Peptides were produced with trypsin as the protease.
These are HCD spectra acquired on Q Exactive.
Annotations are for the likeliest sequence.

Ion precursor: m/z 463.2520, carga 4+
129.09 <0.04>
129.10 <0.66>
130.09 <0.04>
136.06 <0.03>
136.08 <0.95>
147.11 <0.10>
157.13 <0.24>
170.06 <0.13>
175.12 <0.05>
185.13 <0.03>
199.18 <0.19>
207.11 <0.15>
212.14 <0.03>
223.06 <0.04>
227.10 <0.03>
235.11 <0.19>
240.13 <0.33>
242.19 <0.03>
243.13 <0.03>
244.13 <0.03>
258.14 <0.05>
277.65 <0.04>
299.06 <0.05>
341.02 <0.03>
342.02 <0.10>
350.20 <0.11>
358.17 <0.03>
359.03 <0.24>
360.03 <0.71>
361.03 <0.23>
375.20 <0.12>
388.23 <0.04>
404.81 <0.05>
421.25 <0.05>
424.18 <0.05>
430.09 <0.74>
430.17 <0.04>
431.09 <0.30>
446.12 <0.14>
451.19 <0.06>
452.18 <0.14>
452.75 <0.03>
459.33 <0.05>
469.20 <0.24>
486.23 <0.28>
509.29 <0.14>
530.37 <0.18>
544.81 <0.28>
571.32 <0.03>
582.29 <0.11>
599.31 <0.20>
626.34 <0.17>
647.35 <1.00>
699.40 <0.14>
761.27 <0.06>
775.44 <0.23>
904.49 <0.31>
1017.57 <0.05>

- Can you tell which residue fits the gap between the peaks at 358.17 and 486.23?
  They sit 128.06 apart, and that matches glutamine (Q) (residue mass 128.06).

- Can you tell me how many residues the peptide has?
  It contains 15 residues.

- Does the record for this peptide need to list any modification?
  None to report.

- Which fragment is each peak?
  m/z 647.35: y5
m/z 136.08: Imm-Y
m/z 240.13: EK-H2O internal
m/z 904.49: y7
m/z 486.23: b4
m/z 544.81: y9++
m/z 469.20: b4-NH3
m/z 157.13: AI-CO internal
m/z 775.44: y6
m/z 599.31: b5
m/z 235.11: b4-NH3++
m/z 626.34: y10++
m/z 509.29: y8++
m/z 582.29: b5-NH3
m/z 1017.57: y8
m/z 175.12: y1
m/z 421.25: y3
m/z 258.14: EK internal
m/z 388.23: y6++
m/z 243.13: IE internal
m/z 227.10: b2-NH3
m/z 452.75: y7++
m/z 358.17: b3
m/z 185.13: AI internal
m/z 244.13: b2
m/z 571.32: a5

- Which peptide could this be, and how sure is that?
  KDNQIYAIEKPEVFR (confidence 0.99)

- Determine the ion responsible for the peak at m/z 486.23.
  m/z 486.23 = b4; the first 4 residues (KDNQ), charge 1+.

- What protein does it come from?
  Nascent polypeptide-associated complex subunit alpha (EGD2, P38879), residues 43 to 57.

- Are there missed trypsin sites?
  1; cleavage was missed after K1.